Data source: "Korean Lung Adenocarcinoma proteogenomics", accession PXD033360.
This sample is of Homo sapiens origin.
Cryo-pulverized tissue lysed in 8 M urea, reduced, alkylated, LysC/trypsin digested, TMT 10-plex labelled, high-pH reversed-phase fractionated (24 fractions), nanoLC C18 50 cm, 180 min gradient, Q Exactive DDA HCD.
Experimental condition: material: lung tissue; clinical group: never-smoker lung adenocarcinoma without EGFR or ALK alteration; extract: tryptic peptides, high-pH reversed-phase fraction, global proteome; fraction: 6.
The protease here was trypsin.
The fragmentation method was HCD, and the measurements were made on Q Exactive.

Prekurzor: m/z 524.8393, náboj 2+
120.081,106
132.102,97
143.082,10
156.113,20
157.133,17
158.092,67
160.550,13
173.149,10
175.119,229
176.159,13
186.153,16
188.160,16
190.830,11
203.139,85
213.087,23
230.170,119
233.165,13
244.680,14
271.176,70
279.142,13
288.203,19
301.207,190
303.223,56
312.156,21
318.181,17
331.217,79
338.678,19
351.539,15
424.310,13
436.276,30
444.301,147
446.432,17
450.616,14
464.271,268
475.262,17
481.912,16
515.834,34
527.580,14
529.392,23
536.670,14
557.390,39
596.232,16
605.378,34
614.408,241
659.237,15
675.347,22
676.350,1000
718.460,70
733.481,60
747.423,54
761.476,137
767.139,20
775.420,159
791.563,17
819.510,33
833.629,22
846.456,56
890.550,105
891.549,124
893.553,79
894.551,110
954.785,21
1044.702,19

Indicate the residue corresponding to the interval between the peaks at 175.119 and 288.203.
The step is 113.084; leucine or isoleucine (L/I) has residue mass 113.084 and matches it.

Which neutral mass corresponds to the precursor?
Take the m/z, subtract 1.00728, multiply what remains by 2, and you get 1047.664 Da.

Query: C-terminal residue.
R (arginine).

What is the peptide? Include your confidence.
[TMT6plex]-TLIGFLR [99%]

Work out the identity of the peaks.
120.081 = imm F | 158.092 = y1-NH3 | 175.119 = y1 | 230.170 = whole tag | 271.176 = y2-NH3 | 288.203 = y2 | 303.223 = a1 | 318.181 = int IGF | 331.217 = b1 | 444.301 = b2 | 475.262 = y4-NH3 | 515.834 = parent-H2O++ | 529.392 = a3 | 557.390 = b3 | 605.378 = y5 | 614.408 = b4 | 718.460 = y6 | 733.481 = a5 | 761.476 = b5

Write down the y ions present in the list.
y1, y2, y5 and y6.

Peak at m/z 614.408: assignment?
m/z 614.408 = b4; the first 4 residues (TLIG), charge 1+.